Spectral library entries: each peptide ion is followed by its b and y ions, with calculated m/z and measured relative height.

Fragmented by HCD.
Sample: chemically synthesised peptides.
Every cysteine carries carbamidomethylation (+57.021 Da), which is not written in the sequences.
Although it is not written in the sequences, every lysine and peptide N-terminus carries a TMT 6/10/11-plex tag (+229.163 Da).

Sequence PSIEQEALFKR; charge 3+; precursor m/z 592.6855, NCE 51
[
(175.119,84) <y1>
(266.692,1) <y2++>
(327.223,5) <b1>
(396.768,1) <y4++>
(414.255,100) <b2>
(432.287,7) <y5++>
(527.339,59) <b3>
(532.377,6) <y2>
(560.837,1) <y7++>
(625.359,1) <y8++>
(656.382,68) <b4>
(679.445,6) <y3>
(725.417,1) <y10++>
(784.440,28) <b5>
(792.529,5) <y4>
(801.469,1) <b10++>
(863.566,11) <y5>
(913.483,22) <b6>
(984.520,9) <b7>
(992.609,4) <y6>
(1097.604,2) <b8>
(1120.668,5) <y7>
(1244.672,1) <b9>
(1249.710,6) <y8>
(1449.826,4) <y10>
]

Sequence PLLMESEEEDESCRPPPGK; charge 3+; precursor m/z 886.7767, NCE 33
[
(265.679,4) <y3++>
(314.205,16) <y4++>
(327.223,2) <b1>
(362.731,26) <y5++>
(376.276,15) <y1>
(433.297,5) <y2>
(440.307,49) <b2>
(440.782,5) <y6++>
(520.797,5) <y7++>
(530.350,32) <y3>
(553.391,50) <b3>
(564.313,40) <y8++>
(627.403,41) <y4>
(628.835,96) <y9++>
(684.432,24) <b4>
(686.348,16) <y10++>
(724.456,100) <y5>
(750.869,14) <y11++>
(813.474,26) <b5>
(815.391,17) <y12++>
(879.912,5) <y13++>
(900.506,10) <b6>
(923.428,23) <y14++>
(967.937,36) <b14++>
(987.949,13) <y15++>
(1029.549,11) <b7>
(1053.469,24) <y16++>
(1110.011,19) <y17++>
(1127.619,4) <y8>
(1158.591,10) <b8>
(1166.554,5) <y18++>
(1256.662,5) <y9>
(1287.634,6) <b9>
(1402.661,14) <b10>
(1500.731,2) <y11>
(1531.703,3) <b11>
]

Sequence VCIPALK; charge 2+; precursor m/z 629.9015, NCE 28
[
(329.239,39) <b1>
(376.276,19) <y1>
(489.269,28) <b2>
(489.360,8) <y2>
(560.397,3) <y3>
(602.353,56) <b3>
(657.450,100) <y4>
(699.406,1) <b4>
(770.534,6) <y5>
(883.527,6) <b6>
(930.564,19) <y6>
]